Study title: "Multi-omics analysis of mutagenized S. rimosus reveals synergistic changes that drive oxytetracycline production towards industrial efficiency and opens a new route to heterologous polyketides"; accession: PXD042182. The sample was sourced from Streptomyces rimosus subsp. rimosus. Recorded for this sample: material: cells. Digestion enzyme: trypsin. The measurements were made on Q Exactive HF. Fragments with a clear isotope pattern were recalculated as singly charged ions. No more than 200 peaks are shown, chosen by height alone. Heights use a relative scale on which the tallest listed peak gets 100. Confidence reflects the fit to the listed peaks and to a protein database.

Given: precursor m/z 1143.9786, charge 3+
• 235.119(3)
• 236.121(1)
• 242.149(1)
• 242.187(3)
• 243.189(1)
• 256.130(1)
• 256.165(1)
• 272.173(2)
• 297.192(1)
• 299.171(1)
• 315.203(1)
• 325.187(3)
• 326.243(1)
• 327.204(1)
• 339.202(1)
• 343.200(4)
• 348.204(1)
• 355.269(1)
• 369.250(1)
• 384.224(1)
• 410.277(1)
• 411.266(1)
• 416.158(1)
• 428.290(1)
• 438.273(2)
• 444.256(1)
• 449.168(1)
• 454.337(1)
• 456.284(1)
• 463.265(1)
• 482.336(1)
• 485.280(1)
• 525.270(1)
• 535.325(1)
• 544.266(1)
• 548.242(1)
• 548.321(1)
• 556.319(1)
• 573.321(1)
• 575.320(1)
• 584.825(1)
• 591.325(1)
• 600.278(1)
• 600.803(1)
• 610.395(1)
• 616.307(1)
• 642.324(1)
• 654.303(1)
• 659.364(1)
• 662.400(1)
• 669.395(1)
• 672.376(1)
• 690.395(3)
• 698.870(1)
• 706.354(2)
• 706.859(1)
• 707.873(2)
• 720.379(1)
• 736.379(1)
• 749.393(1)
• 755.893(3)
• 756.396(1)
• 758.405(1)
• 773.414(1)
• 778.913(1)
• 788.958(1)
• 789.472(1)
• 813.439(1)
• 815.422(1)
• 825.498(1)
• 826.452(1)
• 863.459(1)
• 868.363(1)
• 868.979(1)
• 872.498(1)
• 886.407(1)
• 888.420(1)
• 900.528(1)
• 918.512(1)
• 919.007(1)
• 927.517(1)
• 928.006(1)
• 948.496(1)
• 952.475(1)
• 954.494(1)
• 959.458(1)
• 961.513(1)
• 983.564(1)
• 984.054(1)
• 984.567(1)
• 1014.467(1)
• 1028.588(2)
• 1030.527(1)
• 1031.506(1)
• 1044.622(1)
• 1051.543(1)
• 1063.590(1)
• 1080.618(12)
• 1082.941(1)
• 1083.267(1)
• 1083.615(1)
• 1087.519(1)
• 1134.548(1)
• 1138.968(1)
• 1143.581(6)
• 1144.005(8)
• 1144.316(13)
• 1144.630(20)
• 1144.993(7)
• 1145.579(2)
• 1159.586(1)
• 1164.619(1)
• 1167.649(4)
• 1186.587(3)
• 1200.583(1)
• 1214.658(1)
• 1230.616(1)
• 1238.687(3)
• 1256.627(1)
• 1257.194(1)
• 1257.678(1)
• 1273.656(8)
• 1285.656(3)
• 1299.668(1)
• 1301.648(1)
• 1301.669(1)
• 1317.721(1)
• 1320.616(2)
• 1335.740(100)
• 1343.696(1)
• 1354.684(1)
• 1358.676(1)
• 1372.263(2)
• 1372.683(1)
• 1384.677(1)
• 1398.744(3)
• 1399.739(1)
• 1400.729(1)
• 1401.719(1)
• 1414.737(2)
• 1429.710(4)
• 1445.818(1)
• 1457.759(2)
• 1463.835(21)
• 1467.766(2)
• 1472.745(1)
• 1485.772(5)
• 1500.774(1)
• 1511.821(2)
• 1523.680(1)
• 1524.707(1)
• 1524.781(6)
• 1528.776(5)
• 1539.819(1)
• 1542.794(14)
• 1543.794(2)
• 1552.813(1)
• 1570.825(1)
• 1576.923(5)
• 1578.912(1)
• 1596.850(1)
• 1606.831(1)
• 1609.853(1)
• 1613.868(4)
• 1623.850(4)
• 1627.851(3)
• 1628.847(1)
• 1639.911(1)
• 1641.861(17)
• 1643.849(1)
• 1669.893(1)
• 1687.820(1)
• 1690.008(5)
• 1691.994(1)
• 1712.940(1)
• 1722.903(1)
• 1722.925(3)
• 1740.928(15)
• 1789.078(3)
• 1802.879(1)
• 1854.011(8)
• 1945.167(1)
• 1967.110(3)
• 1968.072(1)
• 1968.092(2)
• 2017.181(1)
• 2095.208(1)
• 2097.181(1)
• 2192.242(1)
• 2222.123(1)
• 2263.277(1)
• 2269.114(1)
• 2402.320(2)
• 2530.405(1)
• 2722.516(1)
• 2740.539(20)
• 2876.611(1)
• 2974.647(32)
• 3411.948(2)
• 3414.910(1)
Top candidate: IAGTIPHPIQGEEAAGVVLLKPASPGTGVIAGGPVR, probability 90%
Molecular formula: C154H257N43O45
Precursor error: -0.1 ppm
Intensity explained: 68%
Bonds covered: 23 of 35
Protein match: Small ribosomal subunit protein uS5 (rpsE, A0ABY3Z435)
Position in protein: 100-135
Taxon: Streptomyces rimosus
Observed mass: 3428.914 Da
Peaks accounted for:
ion	m/z
y15	1335.74
y31	2974.65
y16	1463.84
y29	2740.54
b17	1641.86
b18	1740.93
b16	1542.79
y12	1080.62
b19	1854.01
b16-H2O	1524.78
y17	1576.92
y18	1690.01
b15	1485.77
b17-H2O	1623.85
a17	1613.87
y13	1167.65
b4	343.20
b4-H2O	325.19
b7	690.40
b18-H2O	1722.93
y19	1789.08
internal LK	242.19
y14	1238.69
b20	1967.11
internal PH	235.12
b14	1414.74
b15-H2O	1467.77
b16 isotope	1543.79
y26	2402.32
b10	1028.59
b29-H2O^2	1372.26
b5-H2O	438.27
b14^2	707.87
b19^2	927.52
b21	2095.21
y15-H2O	1317.72
a5	428.29
b22	2192.24
b7-H2O	672.38
b5	456.28
y27	2530.41
y17^2	788.96
b9	900.53
b20^2	984.05
a18	1712.94
b13	1343.70
b19-H2O^2	918.51
internal PAS	256.13
b12	1214.66
y6	556.32
y29-H2O	2722.52
a7	662.40
y21	1945.17
internal KPAS	384.22
y16-H2O	1445.82
internal IQG	299.17
y27-NH3^2	1257.19
y5	485.28
internal VLL	326.24
internal PIQ	339.20
internal GVV	256.17
internal KPA	297.19
b23	2263.28
internal GVVL	369.25
internal LLK	355.27
b3	242.15
y9	825.50
internal PH isotope	236.12
internal LKPA	410.28
b14-H2O^2	698.87
b19-H2O^2 isotope	919.01
y12-NH3	1063.59
a4	315.20
y11	983.56
internal AGVV	327.20
y15-H2O^2	659.36
b6-H2O	535.33
internal IPH	348.20
internal VLLK	454.34
y13-H2O^2	575.32
internal LK isotope	243.19
internal PIQGE	525.27